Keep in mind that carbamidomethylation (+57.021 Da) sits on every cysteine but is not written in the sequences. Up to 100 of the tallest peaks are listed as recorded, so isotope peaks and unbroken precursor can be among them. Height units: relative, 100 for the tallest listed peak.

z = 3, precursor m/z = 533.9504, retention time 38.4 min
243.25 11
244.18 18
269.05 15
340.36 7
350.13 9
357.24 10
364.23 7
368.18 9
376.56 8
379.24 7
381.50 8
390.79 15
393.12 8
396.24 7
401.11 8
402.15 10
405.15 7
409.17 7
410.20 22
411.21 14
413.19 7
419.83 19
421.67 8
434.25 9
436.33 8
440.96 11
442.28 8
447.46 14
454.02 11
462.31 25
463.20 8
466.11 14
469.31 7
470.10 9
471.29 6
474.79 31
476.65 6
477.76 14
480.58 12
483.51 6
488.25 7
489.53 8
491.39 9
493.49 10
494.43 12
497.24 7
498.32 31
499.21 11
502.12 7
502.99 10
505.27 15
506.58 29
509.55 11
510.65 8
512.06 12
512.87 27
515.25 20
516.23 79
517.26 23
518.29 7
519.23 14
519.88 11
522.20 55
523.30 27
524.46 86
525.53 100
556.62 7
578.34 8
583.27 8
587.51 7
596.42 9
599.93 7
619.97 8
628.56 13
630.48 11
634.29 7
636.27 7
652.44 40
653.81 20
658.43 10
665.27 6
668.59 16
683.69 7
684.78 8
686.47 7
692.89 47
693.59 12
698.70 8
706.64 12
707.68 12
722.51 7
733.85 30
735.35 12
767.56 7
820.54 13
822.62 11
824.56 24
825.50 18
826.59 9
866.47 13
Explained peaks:
410.20	y3
652.44	y5
390.79	y6 2+
447.46	y7 2+
512.06	y8 2+
628.56	y10 2+
692.89	y11 2+
578.34	b5
820.54	b7
474.79	b8 2+
634.29	y5-H2O
Hits: {"TNEK[Label:13C(6)]VELQELNDR[Label:13C(6)]": "99%"}
Modifications: a heavy SILAC label on K4 and a heavy SILAC label on R13
Formula: C53[13C]12H110N20O26
Monoisotopic mass: 1598.8303 Da
Precursor mass error: -0.6 ppm
Bonds covered: 7 of 12
Neutral mass: 1598.829 Da
Order not fixed by the main ion series: T1-N2, K4-V5, E9-L10, N11-R13

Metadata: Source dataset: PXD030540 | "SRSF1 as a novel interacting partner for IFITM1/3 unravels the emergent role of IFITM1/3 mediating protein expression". Source organism: Homo sapiens. The sample: strain: SiHa; material: cell lysate streptavidin pull-down eluate; time: 24 h after transfection; extract: streptavidin affinity purification; silac mix: SBP-IFITM1 pull-down vs SBP-empty vector pull-down. Proteins were cut into peptides with trypsin. How were the spectra acquired? On LTQ Orbitrap Elite, using CID. Expect fragment mass errors of up to 0.5 m/z.